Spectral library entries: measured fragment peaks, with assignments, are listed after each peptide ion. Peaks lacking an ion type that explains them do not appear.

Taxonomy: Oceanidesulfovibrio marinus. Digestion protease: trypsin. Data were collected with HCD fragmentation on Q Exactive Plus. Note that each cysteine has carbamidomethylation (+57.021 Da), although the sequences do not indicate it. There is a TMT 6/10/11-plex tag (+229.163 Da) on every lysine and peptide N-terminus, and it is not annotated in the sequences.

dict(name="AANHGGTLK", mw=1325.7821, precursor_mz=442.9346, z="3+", peakList={110.07: (100, "imm H"), 230.17: (22, "intact tag"), 303.66: (15, "b4-NH3(2+)"), 312.18: (36, "b4(2+)"), 332.17: (7, "b5-NH3(2+)"), 340.69: (22, "b5(2+)"), 360.68: (6, "b6-NH3(2+)"), 369.20: (20, "b6(2+)"), 372.24: (9, "b2"), 376.28: (50, "y1"), 410.72: (13, "b7-H2O(2+)"), 419.72: (7, "b7(2+)"), 421.26: (6, "y6(2+)"), 436.93: (10, "precursor-H2O(3+)"), 437.26: (15, "precursor-NH3(3+)"), 458.29: (6, "a3"), 486.29: (71, "b3"), 489.36: (21, "y2"), 590.41: (10, "y3"), 647.43: (26, "y4"), 686.44: (3, "y5-H2O"), 704.45: (32, "y5")})
Match confidence: very high, 99%

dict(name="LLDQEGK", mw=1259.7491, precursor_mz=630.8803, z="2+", peakList={230.17: (100, "intact tag"), 315.26: (9, "a1"), 343.25: (23, "b1"), 376.27: (14, "y1"), 433.30: (27, "y2"), 456.34: (8, "b2"), 562.34: (7, "y3"), 571.36: (33, "b3"), 621.88: (4, "precursor-H2O(2+)"), 622.37: (4, "precursor-NH3(2+)"), 690.40: (24, "y4"), 805.42: (8, "y5"), 828.46: (6, "b5"), 918.51: (9, "y6")})
Match confidence: very high, 99%

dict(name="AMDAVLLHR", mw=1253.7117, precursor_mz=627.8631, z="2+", peakList={110.07: (78, "imm H"), 175.12: (94, "y1"), 230.17: (100, "intact tag"), 301.21: (16, "b1"), 547.27: (28, "b3"), 619.35: (19, "precursor-NH3(2+)"), 708.45: (26, "y6"), 717.38: (15, "b5"), 830.46: (22, "b6"), 943.55: (15, "b7")})
Match confidence: very high, 99%